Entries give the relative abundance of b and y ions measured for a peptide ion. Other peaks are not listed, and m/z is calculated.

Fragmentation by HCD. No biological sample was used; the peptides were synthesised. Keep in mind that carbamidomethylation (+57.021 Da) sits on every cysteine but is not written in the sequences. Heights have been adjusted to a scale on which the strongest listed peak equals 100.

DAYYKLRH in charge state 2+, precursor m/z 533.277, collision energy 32
BEGIN PEAKS
> peak 156.077 35 [y1]
> peak 187.071 22 [b2]
> peak 277.182 5 [y4 2+]
> peak 312.178 15 [y2]
> peak 350.135 34 [b3]
> peak 358.714 25 [y5 2+]
> peak 425.262 45 [y3]
> peak 440.245 57 [y6 2+]
> peak 455.743 9 [b7 2+]
> peak 475.764 29 [y7 2+]
> peak 513.198 4 [b4]
> peak 553.357 79 [y4]
> peak 716.420 100 [y5]
> peak 754.377 5 [b6]
> peak 879.484 30 [y6]
> peak 910.478 20 [b7]
END PEAKS

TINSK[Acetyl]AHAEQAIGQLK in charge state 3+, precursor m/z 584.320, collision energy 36
BEGIN PEAKS
> peak 147.113 63 [y1]
> peak 215.139 72 [b2]
> peak 260.197 67 [y2]
> peak 329.182 19 [b3]
> peak 388.255 11 [y3]
> peak 445.277 100 [y4]
> peak 547.801 46 [y10 2+]
> peak 558.361 36 [y5]
> peak 583.320 15 [y11 2+]
> peak 629.398 32 [y6]
> peak 668.373 24 [y12 2+]
> peak 711.889 39 [y13 2+]
> peak 757.457 19 [y7]
> peak 768.910 95 [y14 2+]
> peak 825.452 3 [y15 2+]
> peak 886.499 39 [y8]
> peak 957.536 78 [y9]
> peak 1094.595 61 [y10]
> peak 1165.632 35 [y11]
END PEAKS

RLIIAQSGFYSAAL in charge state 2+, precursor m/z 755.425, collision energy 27
BEGIN PEAKS
> peak 132.102 20 [y1]
> peak 203.139 56 [y2]
> peak 270.192 2 [b2]
> peak 274.176 9 [y3]
> peak 361.208 8 [y4]
> peak 383.277 18 [b3]
> peak 391.748 2 [b7 2+]
> peak 420.259 10 [b8 2+]
> peak 493.793 39 [b9 2+]
> peak 496.361 38 [b4]
> peak 524.271 5 [y5]
> peak 567.398 20 [b5]
> peak 575.324 29 [b10 2+]
> peak 618.840 32 [b11 2+]
> peak 654.359 14 [b12 2+]
> peak 671.340 1 [y6]
> peak 689.878 12 [b13 2+]
> peak 695.456 38 [b6]
> peak 728.361 3 [y7]
> peak 782.488 17 [b7]
> peak 815.393 2 [y8]
> peak 839.510 51 [b8]
> peak 943.452 1 [y9]
> peak 986.578 100 [b9]
> peak 1014.489 2 [y10]
> peak 1149.641 38 [b10]
> peak 1236.674 21 [b11]
> peak 1307.711 34 [b12]
> peak 1378.748 8 [b13]
END PEAKS

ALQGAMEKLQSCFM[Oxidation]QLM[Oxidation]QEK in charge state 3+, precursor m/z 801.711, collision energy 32
BEGIN PEAKS
> peak 147.113 32 [y1]
> peak 185.128 89 [b2]
> peak 276.155 20 [y2]
> peak 313.187 56 [b3]
> peak 370.208 16 [b4]
> peak 404.214 38 [y3]
> peak 441.246 16 [b5]
> peak 470.217 12 [y7 2+]
> peak 543.752 11 [y8 2+]
> peak 551.249 83 [y4]
> peak 572.286 7 [b6]
> peak 623.767 9 [y9 2+]
> peak 664.333 54 [y5]
> peak 667.283 5 [y10 2+]
> peak 792.392 61 [y6]
> peak 829.424 7 [b8]
> peak 851.902 27 [y13 2+]
> peak 916.423 28 [y14 2+]
> peak 939.427 56 [y7]
> peak 942.508 18 [b9]
> peak 981.943 51 [y15 2+]
> peak 1017.462 23 [y16 2+]
> peak 1045.973 100 [y17 2+]
> peak 1086.496 35 [y8]
> peak 1110.002 12 [y18 2+]
> peak 1157.598 4 [b11]
> peak 1246.526 18 [y9]
> peak 1317.629 8 [b12]
> peak 1333.558 44 [y10]
> peak 1461.617 20 [y11]
> peak 1574.701 13 [y12]
END PEAKS

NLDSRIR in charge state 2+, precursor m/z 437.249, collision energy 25
BEGIN PEAKS
> peak 175.119 21 [y1]
> peak 228.134 11 [b2]
> peak 266.172 100 [y4 2+]
> peak 288.203 4 [y2]
> peak 323.685 11 [y5 2+]
> peak 343.161 2 [b3]
> peak 380.227 5 [y6 2+]
> peak 531.336 5 [y4]
> peak 586.294 7 [b5]
> peak 646.363 14 [y5]
> peak 699.378 11 [b6]
END PEAKS

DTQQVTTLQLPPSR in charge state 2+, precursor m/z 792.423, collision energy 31
BEGIN PEAKS
> peak 175.119 5 [y1]
> peak 217.082 3 [b2]
> peak 345.140 4 [b3]
> peak 359.204 5 [y3]
> peak 456.257 100 [y4]
> peak 473.199 19 [b4]
> peak 569.341 16 [y5]
> peak 572.267 12 [b5]
> peak 673.315 3 [b6]
> peak 697.399 18 [y6]
> peak 774.363 3 [b7]
> peak 810.483 11 [y7]
> peak 887.447 3 [b8]
> peak 911.531 19 [y8]
> peak 1012.579 69 [y9]
> peak 1111.647 25 [y10]
> peak 1128.589 3 [b10]
> peak 1239.706 14 [y11]
END PEAKS

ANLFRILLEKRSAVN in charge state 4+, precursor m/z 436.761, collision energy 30
BEGIN PEAKS
> peak 133.061 100 [y1]
> peak 186.087 43 [b2]
> peak 232.129 5 [y2]
> peak 299.171 2 [b3]
> peak 337.701 15 [y6 2+]
> peak 433.602 4 [y11 3+]
> peak 458.764 17 [y8 2+]
> peak 482.624 26 [y12 3+]
> peak 504.972 14 [b13 3+]
> peak 515.306 31 [y9 2+]
> peak 520.319 50 [y13 3+]
> peak 537.995 4 [b14 3+]
> peak 546.299 7 [y5]
> peak 558.333 36 [y14 3+]
> peak 571.848 5 [y10 2+]
> peak 602.341 6 [b5]
> peak 649.899 6 [y11 2+]
> peak 674.394 19 [y6]
> peak 715.425 23 [b6]
> peak 721.436 14 [b12 2+]
> peak 723.433 33 [y12 2+]
> peak 779.975 6 [y13 2+]
> peak 803.437 15 [y7]
> peak 916.521 8 [y8]
END PEAKS

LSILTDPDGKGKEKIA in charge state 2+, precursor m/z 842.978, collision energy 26
BEGIN PEAKS
> peak 201.123 9 [b2]
> peak 314.207 25 [b3]
> peak 331.234 9 [y3]
> peak 427.292 15 [b4]
> peak 460.277 5 [y4]
> peak 521.798 9 [y10 2+]
> peak 528.339 5 [b5]
> peak 629.836 5 [y12 2+]
> peak 643.366 26 [b6]
> peak 645.393 9 [y6]
> peak 677.864 4 [b13 2+]
> peak 686.378 21 [y13 2+]
> peak 741.912 56 [b14 2+]
> peak 742.920 20 [y14 2+]
> peak 786.436 5 [y15 2+]
> peak 798.454 100 [b15 2+]
> peak 830.509 20 [y8]
> peak 855.446 8 [b8]
> peak 1042.589 72 [y10]
> peak 1157.616 19 [y11]
> peak 1225.679 4 [b12]
> peak 1258.664 25 [y12]
> peak 1371.748 12 [y13]
END PEAKS

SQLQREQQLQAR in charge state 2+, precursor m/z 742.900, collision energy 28
BEGIN PEAKS
> peak 175.119 100 [y1]
> peak 216.098 83 [b2]
> peak 246.156 30 [y2]
> peak 329.182 20 [b3]
> peak 374.215 17 [y3]
> peak 487.299 20 [y4]
> peak 613.342 18 [b5]
> peak 615.357 27 [y5]
> peak 620.326 11 [b10 2+]
> peak 635.355 19 [y10 2+]
> peak 870.443 35 [b7]
> peak 872.458 44 [y7]
> peak 998.501 39 [b8]
> peak 1111.585 43 [b9]
> peak 1310.681 67 [b11]
END PEAKS

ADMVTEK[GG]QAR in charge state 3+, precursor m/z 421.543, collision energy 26
BEGIN PEAKS
> peak 175.119 14 [y1]
> peak 187.071 41 [b2]
> peak 246.156 15 [y2]
> peak 308.680 13 [y4 2+]
> peak 318.112 19 [b3]
> peak 373.201 10 [y5 2+]
> peak 374.215 34 [y3]
> peak 423.725 98 [y6 2+]
> peak 473.259 42 [y7 2+]
> peak 538.779 42 [y8 2+]
> peak 596.293 18 [y9 2+]
> peak 616.353 31 [y4]
> peak 745.395 33 [y5]
> peak 846.443 100 [y6]
> peak 945.511 17 [y7]
END PEAKS

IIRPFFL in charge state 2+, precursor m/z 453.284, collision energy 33
BEGIN PEAKS
> peak 132.102 39 [y1]
> peak 227.175 8 [b2]
> peak 279.170 24 [y2]
> peak 383.277 31 [b3]
> peak 523.292 5 [y4]
> peak 627.398 100 [b5]
> peak 679.393 63 [y5]
> peak 774.466 52 [b6]
> peak 792.477 55 [y6]
END PEAKS

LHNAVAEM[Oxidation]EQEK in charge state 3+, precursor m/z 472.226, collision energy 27
BEGIN PEAKS
> peak 147.113 11 [y1]
> peak 218.619 3 [b4 2+]
> peak 251.150 28 [b2]
> peak 268.153 6 [b5 2+]
> peak 276.155 10 [y2]
> peak 303.672 4 [b6 2+]
> peak 340.650 12 [y5 2+]
> peak 365.193 17 [b3]
> peak 368.193 4 [b7 2+]
> peak 404.214 10 [y3]
> peak 405.171 6 [y6 2+]
> peak 436.230 100 [b4]
> peak 440.689 12 [y7 2+]
> peak 441.711 2 [b8 2+]
> peak 533.257 40 [y4]
> peak 535.299 70 [b5]
> peak 606.336 45 [b6]
> peak 680.292 62 [y5]
> peak 735.378 19 [b7]
> peak 809.335 39 [y6]
> peak 880.372 46 [y7]
END PEAKS